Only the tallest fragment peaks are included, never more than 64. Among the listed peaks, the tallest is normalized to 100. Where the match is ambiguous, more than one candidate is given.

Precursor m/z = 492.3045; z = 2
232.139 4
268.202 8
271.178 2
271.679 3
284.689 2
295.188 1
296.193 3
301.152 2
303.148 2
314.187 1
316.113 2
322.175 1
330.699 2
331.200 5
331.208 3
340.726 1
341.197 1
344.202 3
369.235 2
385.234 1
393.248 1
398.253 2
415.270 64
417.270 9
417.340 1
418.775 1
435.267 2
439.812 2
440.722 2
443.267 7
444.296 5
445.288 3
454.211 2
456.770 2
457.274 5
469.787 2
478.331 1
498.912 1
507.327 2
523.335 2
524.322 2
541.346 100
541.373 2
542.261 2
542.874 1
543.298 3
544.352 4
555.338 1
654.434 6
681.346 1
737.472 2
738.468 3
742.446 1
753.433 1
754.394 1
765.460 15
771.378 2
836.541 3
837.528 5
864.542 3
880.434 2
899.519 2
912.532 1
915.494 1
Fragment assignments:
y2 +GR	232.139
y3 +V	331.208
y4 +I	444.296
y5 +P	541.346
y5^2	271.178
y6 +L	654.434
y7 +T[-18.0106]	737.472
y7^2	369.235
y8 +V	836.541
y8^2	418.775
b4	443.267
y3-17	314.187
y5-17	524.322
a4	415.270
Suggested sequence: FVT[-18.0106]LPIVGR, 0.85; alternatively another sequence or form, 0.15
Mods: dehydration on T3
Formula: C48H78N12O10
Error: -2.0 ppm
Matched intensity: 62%
From protein: Valine--tRNA ligase (valS, Q9A8N3)
Residues whose order the peaks leave open: G8-R9

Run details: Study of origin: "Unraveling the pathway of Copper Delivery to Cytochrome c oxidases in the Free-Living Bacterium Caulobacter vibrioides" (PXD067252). Organism(s): Caulobacter vibrioides NA1000. The digestion used trypsin. Mass spectrometer used: timsTOF Pro.